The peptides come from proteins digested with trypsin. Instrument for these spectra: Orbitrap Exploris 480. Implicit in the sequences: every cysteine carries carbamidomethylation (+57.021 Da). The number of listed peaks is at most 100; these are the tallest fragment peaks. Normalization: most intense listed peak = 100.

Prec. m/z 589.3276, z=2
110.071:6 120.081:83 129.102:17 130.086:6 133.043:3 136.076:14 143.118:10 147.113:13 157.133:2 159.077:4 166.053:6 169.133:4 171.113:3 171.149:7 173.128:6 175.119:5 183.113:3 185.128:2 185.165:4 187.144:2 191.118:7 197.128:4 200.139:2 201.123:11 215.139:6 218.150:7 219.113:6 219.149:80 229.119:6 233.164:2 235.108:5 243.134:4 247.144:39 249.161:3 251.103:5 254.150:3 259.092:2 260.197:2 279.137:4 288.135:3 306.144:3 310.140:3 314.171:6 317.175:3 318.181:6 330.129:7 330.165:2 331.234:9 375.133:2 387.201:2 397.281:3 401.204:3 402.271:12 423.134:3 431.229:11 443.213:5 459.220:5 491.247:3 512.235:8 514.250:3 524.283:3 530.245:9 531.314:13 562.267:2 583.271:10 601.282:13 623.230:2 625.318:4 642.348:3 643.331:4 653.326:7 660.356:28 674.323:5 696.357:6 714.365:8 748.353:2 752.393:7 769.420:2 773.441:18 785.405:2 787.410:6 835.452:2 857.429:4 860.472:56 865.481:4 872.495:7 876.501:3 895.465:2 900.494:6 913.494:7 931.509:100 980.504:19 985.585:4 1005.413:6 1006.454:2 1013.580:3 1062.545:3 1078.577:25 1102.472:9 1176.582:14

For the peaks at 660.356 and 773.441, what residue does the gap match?
Peak-to-peak difference 113.085; matches leucine or isoleucine (L/I), residue mass 113.084.

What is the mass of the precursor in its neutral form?
Neutral mass = 2 × (m/z − 1.00728) = 1176.641 Da.

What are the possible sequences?
VFASIEEALAK (confident, 99%)

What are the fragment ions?
| m/z | ion |
|---|---|
| 147.113 | y1 |
| 218.150 | y2 |
| 331.234 | y3 |
| 402.271 | y4 |
| 531.314 | y5 |
| 660.356 | y6 |
| 773.441 | y7 |
| 860.472 | y8 |
| 931.509 | y9 |
| 1078.577 | y10 |
| 247.144 | b2 |
| 318.181 | b3 |
| 129.102 | y1-H2O |
| 130.086 | y1-NH3 |
| 200.139 | y2-H2O |
| 201.123 | y2-NH3 |
| 642.348 | y6-H2O |
| 643.331 | y6-NH3 |
| 913.494 | y9-H2O |
| 387.201 | b4-H2O |
| 219.149 | a2 |
| 157.133 | internal AL-CO |
| 159.077 | internal AS |
| 185.128 | internal AL |
| 191.118 | internal FA-CO |
| 215.139 | internal IE-CO |
| 219.113 | internal FA |
| 243.134 | internal IE |
| 259.092 | internal EE |
| 288.135 | internal FAS-H2O |
| 306.144 | internal FAS |
| 314.171 | internal EAL |
| 330.129 | internal EEA |
| 330.165 | internal SIE |
| 401.204 | internal ASIE |
| 443.213 | internal IEEA |
| 120.081 | imm F |

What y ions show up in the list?
y1, y2, y3, y4, y5, y6, y7, y8, y9 and y10.

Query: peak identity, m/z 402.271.
mz=402.271; ion=y4; description=the last 4 residues (ALAK), charge 1+

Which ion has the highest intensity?
At m/z 931.509 the ion is y9, which denotes the last 9 residues (ASIEEALAK), charge 1+.

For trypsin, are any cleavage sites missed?
The peptide contains none.